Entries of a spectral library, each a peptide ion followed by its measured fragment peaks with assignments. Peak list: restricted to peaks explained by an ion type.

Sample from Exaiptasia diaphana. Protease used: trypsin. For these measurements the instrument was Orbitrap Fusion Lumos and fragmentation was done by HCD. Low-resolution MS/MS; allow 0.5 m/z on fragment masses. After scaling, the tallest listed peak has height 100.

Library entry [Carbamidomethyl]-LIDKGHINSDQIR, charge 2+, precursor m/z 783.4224
143.11   84 [a(1)]
175.12   42 [y(1)]
256.21   92 [a(2)]
284.27   23 [b(2)]
399.25   19 [b(3)]
416.32   41 [y(3)]
584.57   64 [y(10) 2+]
642.00   42 [y(11) 2+]
698.54   28 [y(12) 2+]
703.60   22 [b(6)-H2O]
732.45   53 [y(6)]
774.67   39 [precursor-H2O 2+]
845.50   48 [y(7)]
846.42   20 [y(7) 13C]
982.51   42 [y(8)]
1039.62   100 [y(9)]
1040.53   40 [y(9) 13C]
1167.70   27 [y(10)]
1282.73   51 [y(11)]
1283.73   29 [y(11) 13C]
How sure: probable